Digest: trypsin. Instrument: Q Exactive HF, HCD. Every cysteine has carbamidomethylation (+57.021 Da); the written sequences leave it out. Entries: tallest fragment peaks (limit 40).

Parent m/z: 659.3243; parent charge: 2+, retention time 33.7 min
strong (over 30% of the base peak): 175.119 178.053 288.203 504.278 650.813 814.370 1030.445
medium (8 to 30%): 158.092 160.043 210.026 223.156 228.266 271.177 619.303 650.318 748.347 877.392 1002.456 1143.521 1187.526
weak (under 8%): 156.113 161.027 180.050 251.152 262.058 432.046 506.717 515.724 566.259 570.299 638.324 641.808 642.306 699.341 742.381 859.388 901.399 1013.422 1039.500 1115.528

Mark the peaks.
y(1) +R (175.12), y(2) +I (288.20), y(4) +SE (504.28), y(5) +D (619.30), y(6) +E (748.35), y(7) +E (877.39), b(5) (570.30), b(6) +E (699.34), b(7) +D (814.37), b(8) +S (901.40), b(9) +E (1030.45), b(9)++ (515.72), b(10) +I (1143.52), y(1)-NH3 (158.09), y(2)-NH3 (271.18), y(7)-H2O (859.39), y(10)-NH3 (1187.53), b(9)-NH3 (1013.42), b(9)-H2O++ (506.72), a(10) (1115.53), prec-H2O++ (650.32), prec-NH3++ (650.81)

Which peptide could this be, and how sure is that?
LGNREEDSEIR
Probability correct: 0.99

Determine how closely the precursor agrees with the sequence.
The expected m/z is 659.3233, making the error +1.5 ppm.

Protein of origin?
Apolipophorins (LOC112453878, A0A6J1PMU0, Temnothorax curvispinosus), residues 523 to 533 (shared; other genes: 1).

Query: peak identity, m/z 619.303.
The peak at m/z 619.303 comes from y(5), that is, the last 5 residues (DSEIR), charge 1+.